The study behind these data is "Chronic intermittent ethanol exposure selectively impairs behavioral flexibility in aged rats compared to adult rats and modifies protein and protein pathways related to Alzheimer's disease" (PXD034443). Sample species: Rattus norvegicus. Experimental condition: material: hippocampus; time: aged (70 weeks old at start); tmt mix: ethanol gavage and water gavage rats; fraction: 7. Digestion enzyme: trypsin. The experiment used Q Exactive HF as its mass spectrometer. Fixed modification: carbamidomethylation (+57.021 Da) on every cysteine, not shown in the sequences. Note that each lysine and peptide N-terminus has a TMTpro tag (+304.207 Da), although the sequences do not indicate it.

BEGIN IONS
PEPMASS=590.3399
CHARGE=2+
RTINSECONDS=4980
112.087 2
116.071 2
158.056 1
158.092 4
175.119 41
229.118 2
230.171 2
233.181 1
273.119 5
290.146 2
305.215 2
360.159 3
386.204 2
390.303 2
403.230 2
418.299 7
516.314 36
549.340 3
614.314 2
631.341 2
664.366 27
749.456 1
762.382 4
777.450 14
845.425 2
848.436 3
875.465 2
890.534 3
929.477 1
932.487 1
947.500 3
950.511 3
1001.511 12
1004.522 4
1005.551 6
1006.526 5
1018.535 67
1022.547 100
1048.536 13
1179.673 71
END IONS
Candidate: LMDLLDR [0.99]
PTMs: only the fixed ones | Molecular formula: C45[13C]7H91N11[15N]2O15S | Precursor error: -0.1 ppm | Matched intensity: 50% | Bond coverage: 6 of 6 | Protein match: Rap1 GTPase-GDP dissociation stimulator 1 (Rap1gds1, A0A0G2K1D2) | Protein positions: 362-368 | Organism: Rattus norvegicus
Matched peaks:
112.087: imm. R-NH3
158.092: y(1)-NH3
175.119: y(1)
273.119: y(2)-NH3
290.146: y(2)
305.215: tag ion
360.159: internal MDL
386.204: y(3)-NH3
390.303: a(1)
403.230: y(3)
418.299: b(1)
516.314: y(4)
549.340: b(2)
614.314: y(5)-NH3
631.341: y(5)
664.366: b(3)
749.456: a(4)
762.382: y(6)
777.450: b(4)
890.534: b(5)
1179.673: precursor